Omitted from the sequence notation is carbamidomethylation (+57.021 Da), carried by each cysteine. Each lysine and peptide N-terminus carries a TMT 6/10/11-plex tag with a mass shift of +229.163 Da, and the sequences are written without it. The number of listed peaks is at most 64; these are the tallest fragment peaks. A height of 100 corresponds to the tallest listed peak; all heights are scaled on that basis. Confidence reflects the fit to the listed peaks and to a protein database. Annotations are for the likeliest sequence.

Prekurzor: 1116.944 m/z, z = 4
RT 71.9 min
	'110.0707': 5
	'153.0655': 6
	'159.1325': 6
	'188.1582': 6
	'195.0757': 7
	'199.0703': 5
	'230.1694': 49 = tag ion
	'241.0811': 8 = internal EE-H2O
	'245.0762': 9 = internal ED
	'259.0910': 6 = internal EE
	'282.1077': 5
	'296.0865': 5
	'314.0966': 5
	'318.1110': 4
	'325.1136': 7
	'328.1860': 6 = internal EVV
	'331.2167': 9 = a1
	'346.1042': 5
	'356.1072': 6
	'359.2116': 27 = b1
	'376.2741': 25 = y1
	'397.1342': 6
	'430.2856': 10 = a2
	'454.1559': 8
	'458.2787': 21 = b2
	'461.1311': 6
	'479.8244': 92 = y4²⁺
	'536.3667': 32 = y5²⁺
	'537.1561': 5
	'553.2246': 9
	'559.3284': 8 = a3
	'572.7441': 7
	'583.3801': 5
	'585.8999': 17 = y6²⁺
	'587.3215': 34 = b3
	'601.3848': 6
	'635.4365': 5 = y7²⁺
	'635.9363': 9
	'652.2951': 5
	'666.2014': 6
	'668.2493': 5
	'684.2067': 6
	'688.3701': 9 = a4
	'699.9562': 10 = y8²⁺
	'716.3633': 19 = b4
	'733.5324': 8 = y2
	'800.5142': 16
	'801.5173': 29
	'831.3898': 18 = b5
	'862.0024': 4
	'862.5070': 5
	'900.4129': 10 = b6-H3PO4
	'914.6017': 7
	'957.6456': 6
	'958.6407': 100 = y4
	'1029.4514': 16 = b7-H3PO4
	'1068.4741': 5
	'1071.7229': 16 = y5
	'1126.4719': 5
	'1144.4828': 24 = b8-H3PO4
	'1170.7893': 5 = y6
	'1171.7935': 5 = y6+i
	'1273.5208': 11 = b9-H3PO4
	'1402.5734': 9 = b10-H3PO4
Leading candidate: EVEEDS[Phospho]EDEEM[Oxidation]S[Phospho]EDEEDDS[Phospho]S[Phospho]GEEVVIPQKK
Confidence: confident
Other candidates: none
Molecular formula: C161[13C]12H277N36[15N]3O87P4S
Matched intensity: 73%
Neutral mass: 4463.747 Da

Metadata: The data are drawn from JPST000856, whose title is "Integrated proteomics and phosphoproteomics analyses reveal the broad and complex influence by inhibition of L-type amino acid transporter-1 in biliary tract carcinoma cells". The sample under study is from Homo sapiens. Digest: trypsin. Recorded on Q Exactive.